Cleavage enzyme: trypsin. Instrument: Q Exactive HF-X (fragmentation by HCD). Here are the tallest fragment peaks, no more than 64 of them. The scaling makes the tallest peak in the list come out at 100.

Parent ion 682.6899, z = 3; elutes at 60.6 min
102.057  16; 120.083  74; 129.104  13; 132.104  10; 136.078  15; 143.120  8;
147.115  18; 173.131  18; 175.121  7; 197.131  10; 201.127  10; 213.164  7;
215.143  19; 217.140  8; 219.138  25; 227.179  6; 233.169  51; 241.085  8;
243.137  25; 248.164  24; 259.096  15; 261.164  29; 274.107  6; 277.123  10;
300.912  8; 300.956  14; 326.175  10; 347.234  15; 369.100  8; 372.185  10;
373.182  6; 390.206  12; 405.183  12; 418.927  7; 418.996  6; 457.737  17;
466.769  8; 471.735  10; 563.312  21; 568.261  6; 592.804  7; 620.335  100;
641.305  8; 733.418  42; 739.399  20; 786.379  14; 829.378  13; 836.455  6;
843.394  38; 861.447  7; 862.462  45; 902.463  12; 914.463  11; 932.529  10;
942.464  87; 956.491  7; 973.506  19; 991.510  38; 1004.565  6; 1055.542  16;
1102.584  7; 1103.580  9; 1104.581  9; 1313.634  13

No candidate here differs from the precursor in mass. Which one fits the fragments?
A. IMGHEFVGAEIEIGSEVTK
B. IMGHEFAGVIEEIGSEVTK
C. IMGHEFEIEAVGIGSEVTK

Candidate B.

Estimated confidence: near certain
Fragment assignments:
- E immonium, 102.06
- F immonium, 120.08
- y(1)-H2O, 129.10
- y(1), 147.12
- internal VT-CO, 173.13
- internal VT, 201.13
- internal VI, 213.16
- internal IE-CO, 215.14
- a(2), 217.14
- internal EE-H2O, 241.09
- internal IE, 243.14
- y(2), 248.16
- internal EE, 259.10
- internal GSE, 274.11
- internal EF, 277.12
- y(3), 347.23
- internal IEE, 372.19
- internal EFAG, 405.18
- b(9)++, 471.74
- y(5), 563.31
- b(5), 568.26
- b(11)++, 592.80
- y(6), 620.34
- y(7), 733.42
- b(7), 786.38
- b(8), 843.39
- y(8), 862.46
- a(9), 914.46
- b(9), 942.46
- y(9)-H2O, 973.51
- y(9), 991.51
- b(10), 1055.54
- b(12), 1313.63